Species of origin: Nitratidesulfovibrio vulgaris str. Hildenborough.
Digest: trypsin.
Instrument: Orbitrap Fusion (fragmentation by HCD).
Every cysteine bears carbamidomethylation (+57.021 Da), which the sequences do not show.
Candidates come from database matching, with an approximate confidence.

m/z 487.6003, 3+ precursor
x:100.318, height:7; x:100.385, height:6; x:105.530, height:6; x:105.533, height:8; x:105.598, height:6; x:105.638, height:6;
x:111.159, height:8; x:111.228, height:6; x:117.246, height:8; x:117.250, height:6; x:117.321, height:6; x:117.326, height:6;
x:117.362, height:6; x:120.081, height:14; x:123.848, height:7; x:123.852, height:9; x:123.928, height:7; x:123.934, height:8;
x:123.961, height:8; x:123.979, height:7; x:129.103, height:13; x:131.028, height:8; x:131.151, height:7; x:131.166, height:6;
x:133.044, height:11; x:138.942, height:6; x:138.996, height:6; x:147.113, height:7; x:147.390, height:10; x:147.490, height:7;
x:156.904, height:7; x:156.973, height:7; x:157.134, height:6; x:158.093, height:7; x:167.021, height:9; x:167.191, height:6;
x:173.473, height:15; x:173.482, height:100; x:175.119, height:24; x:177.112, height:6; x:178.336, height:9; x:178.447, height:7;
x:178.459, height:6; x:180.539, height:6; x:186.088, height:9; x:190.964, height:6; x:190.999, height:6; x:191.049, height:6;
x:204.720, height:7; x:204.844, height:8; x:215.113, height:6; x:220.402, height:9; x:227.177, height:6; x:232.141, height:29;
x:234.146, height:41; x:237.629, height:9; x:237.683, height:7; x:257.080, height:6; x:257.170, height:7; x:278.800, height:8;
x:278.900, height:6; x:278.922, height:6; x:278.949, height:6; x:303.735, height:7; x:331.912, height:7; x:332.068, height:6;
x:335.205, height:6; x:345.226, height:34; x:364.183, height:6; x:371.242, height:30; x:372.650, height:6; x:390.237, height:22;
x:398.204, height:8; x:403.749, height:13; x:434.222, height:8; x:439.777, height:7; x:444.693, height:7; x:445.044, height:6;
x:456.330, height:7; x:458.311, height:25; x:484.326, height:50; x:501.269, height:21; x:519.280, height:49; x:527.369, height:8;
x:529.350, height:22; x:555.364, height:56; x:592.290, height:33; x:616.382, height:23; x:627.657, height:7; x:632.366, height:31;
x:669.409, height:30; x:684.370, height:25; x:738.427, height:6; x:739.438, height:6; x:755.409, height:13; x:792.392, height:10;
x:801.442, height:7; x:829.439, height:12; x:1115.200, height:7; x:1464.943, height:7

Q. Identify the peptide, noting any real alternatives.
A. {"RTLLANCIEGVSK": 0.99}

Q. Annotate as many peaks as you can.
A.
mz,ion
129.103,y1-18
133.044,imm(C(cam))
147.113,y1
234.146,y2
335.205,b6^2+
371.242,b3
390.237,y4
456.330,a4
484.326,b4
501.269,y5-18
519.280,y5
527.369,a5
555.364,b5
632.366,y6
669.409,b6
792.392,y7
801.442,a7
829.439,b7

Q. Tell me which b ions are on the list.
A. b3, b4, b5, b6 and b7.